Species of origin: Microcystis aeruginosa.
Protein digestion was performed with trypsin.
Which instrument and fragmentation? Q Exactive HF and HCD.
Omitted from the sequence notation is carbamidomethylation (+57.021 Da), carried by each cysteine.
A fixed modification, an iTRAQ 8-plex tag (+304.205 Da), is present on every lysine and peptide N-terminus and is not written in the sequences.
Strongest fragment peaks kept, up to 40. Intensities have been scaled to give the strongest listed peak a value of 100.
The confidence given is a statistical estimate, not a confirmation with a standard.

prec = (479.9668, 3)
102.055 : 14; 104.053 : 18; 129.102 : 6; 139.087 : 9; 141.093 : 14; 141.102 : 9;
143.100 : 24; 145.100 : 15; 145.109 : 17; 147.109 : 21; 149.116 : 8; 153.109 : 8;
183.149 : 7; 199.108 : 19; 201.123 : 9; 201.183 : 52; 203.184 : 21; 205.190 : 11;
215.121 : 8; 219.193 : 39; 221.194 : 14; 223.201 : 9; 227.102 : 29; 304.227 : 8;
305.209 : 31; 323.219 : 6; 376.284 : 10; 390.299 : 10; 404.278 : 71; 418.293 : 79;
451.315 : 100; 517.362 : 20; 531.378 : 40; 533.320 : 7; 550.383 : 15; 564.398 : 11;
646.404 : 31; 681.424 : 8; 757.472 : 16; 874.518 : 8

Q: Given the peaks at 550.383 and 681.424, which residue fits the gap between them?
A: The gap amounts to 131.041; the matching residue is methionine (M) at residue mass 131.040.

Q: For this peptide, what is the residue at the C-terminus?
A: K, lysine.

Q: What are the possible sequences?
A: LLPEMVK, 99%

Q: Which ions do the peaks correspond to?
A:
- 451.32: y1
- 550.38: y2
- 681.42: y3
- 418.29: b1
- 531.38: b2
- 757.47: b4
- 390.30: a1
- 102.06: immonium E
- 104.05: immonium M
- 305.21: whole tag

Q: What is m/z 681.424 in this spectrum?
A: It is y3 at m/z 681.424: the last 3 residues (MVK), charge 1+.

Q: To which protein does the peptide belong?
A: AAA+ ATPase domain-containing protein (MAE_47850, B0JVL4), residues 413 to 419.